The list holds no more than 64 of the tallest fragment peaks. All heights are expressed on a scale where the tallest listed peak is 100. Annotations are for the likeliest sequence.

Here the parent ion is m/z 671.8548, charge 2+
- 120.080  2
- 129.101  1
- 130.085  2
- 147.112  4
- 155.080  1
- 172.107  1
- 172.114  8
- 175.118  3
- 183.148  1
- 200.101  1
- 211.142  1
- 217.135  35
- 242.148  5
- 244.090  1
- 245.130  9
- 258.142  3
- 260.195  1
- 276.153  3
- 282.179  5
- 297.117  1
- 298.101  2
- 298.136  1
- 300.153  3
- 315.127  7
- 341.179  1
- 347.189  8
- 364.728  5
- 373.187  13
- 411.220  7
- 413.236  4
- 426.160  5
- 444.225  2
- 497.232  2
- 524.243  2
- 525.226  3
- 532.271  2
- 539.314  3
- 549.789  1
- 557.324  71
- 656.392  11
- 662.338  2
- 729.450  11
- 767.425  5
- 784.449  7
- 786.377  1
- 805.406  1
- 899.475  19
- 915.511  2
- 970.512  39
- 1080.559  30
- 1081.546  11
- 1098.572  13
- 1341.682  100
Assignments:
- 147.112: y(1) +K
- 276.153: y(2) +E
- 347.189: y(3) +A
- 557.324: y(5) +PL
- 656.392: y(6) +V
- 784.449: y(7) +Q
- 899.475: y(8) +D
- 970.512: y(9) +A
- 1098.572: y(10) +Q
- 549.789: y(10) 2+
- 245.130: b(2) +ML
- 373.187: b(3) +Q
- 444.225: b(4) +A
- 786.377: b(7) +DQV
- 129.101: y(1)-H2O
- 130.085: y(1)-NH3
- 258.142: y(2)-H2O
- 539.314: y(5)-H2O
- 767.425: y(7)-NH3
- 1080.559: y(10)-H2O
- 1081.546: y(10)-NH3
- 217.135: a(2)
- 172.107: internal QA-CO
- 183.148: internal PL-CO
- 200.101: internal QA
- 211.142: internal PL
- 242.148: internal LQ
- 244.090: internal DQ
- 282.179: internal PLA
- 315.127: internal QAD
- 411.220: internal PLAE
Proposed peptide: MLQADQVPLAEK
Est. probability: 99%
Mods: none
Molecular formula: C58H99N15O19S
Monoisotopic mass: 1341.6962 Da
Error: -0.9 ppm
Share of listed intensity explained: 67%
Bond coverage: 9 of 11
Order taken from the database: M1-L2, P8-L9

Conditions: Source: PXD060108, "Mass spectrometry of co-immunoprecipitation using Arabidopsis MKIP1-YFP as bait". The specimen is from Arabidopsis thaliana. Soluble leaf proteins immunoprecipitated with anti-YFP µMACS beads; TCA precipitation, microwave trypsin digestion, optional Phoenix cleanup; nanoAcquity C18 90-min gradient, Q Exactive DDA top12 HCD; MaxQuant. Sample details: strain: Col-0; extract: anti-YFP co-immunoprecipitate. The digesting enzyme was trypsin. Acquisition instrument: Q Exactive. Note that fragments of known charge are reported as if singly charged.